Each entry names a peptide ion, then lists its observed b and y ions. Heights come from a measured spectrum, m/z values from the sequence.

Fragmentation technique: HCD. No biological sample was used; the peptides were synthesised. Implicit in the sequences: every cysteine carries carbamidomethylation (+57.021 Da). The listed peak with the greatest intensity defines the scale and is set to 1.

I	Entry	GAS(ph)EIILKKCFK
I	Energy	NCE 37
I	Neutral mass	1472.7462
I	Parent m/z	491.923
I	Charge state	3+
#ProductMz	Rel. Int.	annotation
129.07	0.38	b2
147.11	0.38	y1
294.18	0.25	y2
296.06	0.06	b3
355.70	0.13	y5(2+)
412.25	0.25	y6(2+)
454.21	0.83	y3
468.79	0.55	y7(2+)
525.33	0.42	y8(2+)
582.31	1.00	y4
589.85	0.11	y9(2+)
710.40	0.82	y5
823.49	0.93	y6
936.57	0.59	y7
1049.65	0.06	y8

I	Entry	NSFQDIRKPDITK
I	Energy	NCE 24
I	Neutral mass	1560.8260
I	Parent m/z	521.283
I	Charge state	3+
#ProductMz	Rel. Int.	annotation
147.11	0.03	y1
202.08	0.20	b2
248.16	0.02	y2
349.15	0.05	b3
361.24	0.04	y3
485.81	0.47	y8(2+)
495.26	0.02	b8(2+)
543.32	0.07	y9(2+)
573.32	0.04	y5
592.24	0.06	b5
601.30	0.04	b10(2+)
607.35	0.30	y10(2+)
680.88	1.00	y11(2+)
708.37	0.02	b12(2+)
724.40	0.45	y12(2+)

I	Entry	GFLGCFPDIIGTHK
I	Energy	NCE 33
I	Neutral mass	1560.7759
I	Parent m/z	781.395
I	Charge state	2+
#ProductMz	Rel. Int.	annotation
147.11	0.07	y1
205.10	0.35	b2
284.17	0.14	y2
318.18	0.17	b3
375.20	0.09	b4
385.22	0.05	y3
440.75	0.08	y8(2+)
442.24	0.31	y4
514.28	0.06	y9(2+)
535.23	0.05	b5
555.32	0.17	y5
594.30	0.03	y10(2+)
622.81	0.04	y11(2+)
668.41	0.18	y6
679.35	0.06	y12(2+)
682.30	0.03	b6
752.88	0.01	y13(2+)
783.44	0.08	y7
880.49	1.00	y8
1007.47	0.02	b9
1027.56	0.41	y9
1187.59	0.14	y10
1244.61	0.46	y11
1357.69	0.06	y12

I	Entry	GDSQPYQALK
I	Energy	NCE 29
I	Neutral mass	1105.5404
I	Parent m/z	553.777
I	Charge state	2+
#ProductMz	Rel. Int.	annotation
147.11	0.05	y1
173.06	0.08	b2
260.09	0.05	b3
260.20	0.02	y2
331.23	0.04	y3
360.21	0.05	y6(2+)
388.15	0.02	b4
459.29	0.03	y4
622.36	0.04	y5
719.41	1.00	y6
847.47	0.02	y7
934.50	0.04	y8

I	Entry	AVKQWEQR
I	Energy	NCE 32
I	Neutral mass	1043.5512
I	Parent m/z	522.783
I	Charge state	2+
#ProductMz	Rel. Int.	annotation
171.11	0.10	b2
175.12	0.11	y1
303.18	0.29	y2
427.27	0.17	b4
432.22	0.15	y3
437.73	0.72	y6(2+)
487.26	0.09	y7(2+)
618.30	0.71	y4
742.39	0.03	b6
746.36	1.00	y5
874.45	0.65	y6

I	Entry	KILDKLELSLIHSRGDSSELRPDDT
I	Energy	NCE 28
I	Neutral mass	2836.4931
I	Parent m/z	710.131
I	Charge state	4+
#ProductMz	Rel. Int.	annotation
470.30	0.17	b4
524.57	0.17	y14(3+)
577.36	0.17	b10(2+)
717.83	0.33	y13(2+)
786.36	1.00	y14(2+)
790.07	0.33	y21(3+)
828.42	0.17	y22(3+)
842.90	0.83	y15(2+)
866.11	0.83	y23(3+)
899.44	0.33	y16(2+)
903.81	0.50	y24(3+)
942.96	0.50	y17(2+)
999.50	0.17	y18(2+)
1064.02	0.17	y19(2+)

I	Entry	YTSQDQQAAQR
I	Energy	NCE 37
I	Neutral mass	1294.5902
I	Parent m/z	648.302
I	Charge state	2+
#ProductMz	Rel. Int.	annotation
175.12	0.32	y1
265.12	0.24	b2
303.18	0.19	y2
374.21	0.35	y3
445.25	0.50	y4
573.31	0.37	y5
701.37	0.75	y6
723.29	0.03	b6
816.40	1.00	y7
944.45	0.31	y8
1031.49	0.74	y9
1132.53	0.14	y10

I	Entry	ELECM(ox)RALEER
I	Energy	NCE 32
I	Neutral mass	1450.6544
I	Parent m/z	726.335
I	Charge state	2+
#ProductMz	Rel. Int.	annotation
175.12	0.60	y1
243.13	0.10	b2
304.16	1.00	y2
372.18	0.02	b3
387.22	0.02	y6(2+)
433.20	0.09	y3
460.73	0.03	y7(2+)
540.75	0.06	y8(2+)
546.29	0.09	y4
617.33	0.18	y5
661.81	0.08	y10(2+)
1148.51	0.10	b9
1277.55	0.06	b10

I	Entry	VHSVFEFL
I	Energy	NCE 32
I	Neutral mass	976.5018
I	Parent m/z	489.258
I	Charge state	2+
#ProductMz	Rel. Int.	annotation
132.10	1.00	y1
237.13	0.48	b2
279.17	0.58	y2
324.17	0.45	b3
423.24	0.25	b4
570.30	0.37	b5
699.35	0.83	b6
846.41	0.17	b7

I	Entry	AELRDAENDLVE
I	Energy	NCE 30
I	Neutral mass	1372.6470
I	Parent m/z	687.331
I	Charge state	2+
#ProductMz	Rel. Int.	annotation
148.06	0.20	y1
201.09	0.09	b2
247.13	0.38	y2
314.17	0.02	b3
450.21	0.05	b8(2+)
507.73	0.66	b9(2+)
564.27	0.06	b10(2+)
585.30	0.03	b5
656.34	0.04	b6
785.38	0.11	b7
899.42	0.04	b8
1014.45	1.00	b9
1127.53	0.77	b10
1226.60	0.09	b11

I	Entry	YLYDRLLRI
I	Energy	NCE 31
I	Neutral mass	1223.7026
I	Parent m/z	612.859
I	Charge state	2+
#ProductMz	Rel. Int.	annotation
132.10	0.04	y1
277.15	0.35	b2
288.20	0.09	y2
335.74	1.00	y5(2+)
393.25	0.05	y6(2+)
401.29	0.06	y3
474.78	0.08	y7(2+)
514.37	0.15	y4
531.33	0.08	y8(2+)
547.31	0.40	b8(2+)
711.35	0.09	b5
824.43	0.05	b6
937.51	0.21	b7
948.56	0.06	y7